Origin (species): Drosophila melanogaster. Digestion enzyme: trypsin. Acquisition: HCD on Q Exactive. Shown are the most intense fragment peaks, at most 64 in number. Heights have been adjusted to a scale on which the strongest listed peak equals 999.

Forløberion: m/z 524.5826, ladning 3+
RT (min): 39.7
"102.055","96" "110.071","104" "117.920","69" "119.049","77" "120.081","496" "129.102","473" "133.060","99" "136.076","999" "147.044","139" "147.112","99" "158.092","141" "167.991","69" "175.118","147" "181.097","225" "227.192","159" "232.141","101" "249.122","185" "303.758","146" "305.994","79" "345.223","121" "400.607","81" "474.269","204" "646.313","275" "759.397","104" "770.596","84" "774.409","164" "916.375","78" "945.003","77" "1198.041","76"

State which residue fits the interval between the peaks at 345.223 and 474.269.
Measured gap 129.046 versus residue mass 129.043: a match to glutamate (E).

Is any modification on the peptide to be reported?
No modification to report.

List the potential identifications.
YQDKYDIGDELGR
Probability correct: 99%
Alternative assignments: none found

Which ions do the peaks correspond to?
102.055	imm E
136.076	imm Y
158.092	y1-NH3
175.118	y1
232.141	y2
345.223	y3
474.269	y4
646.313	y6
759.397	y7

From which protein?
Protein Obscurin (Obsc, A8DYP0), residues 3182 to 3194.

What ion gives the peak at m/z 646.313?
You are looking at y6 at m/z 646.313, which corresponds to the last 6 residues (GDELGR), charge 1+.

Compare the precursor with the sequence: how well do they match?
Calc. m/z 524.5827, error -0.2 ppm.

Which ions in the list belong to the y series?
y1, y2, y3, y4, y6 and y7.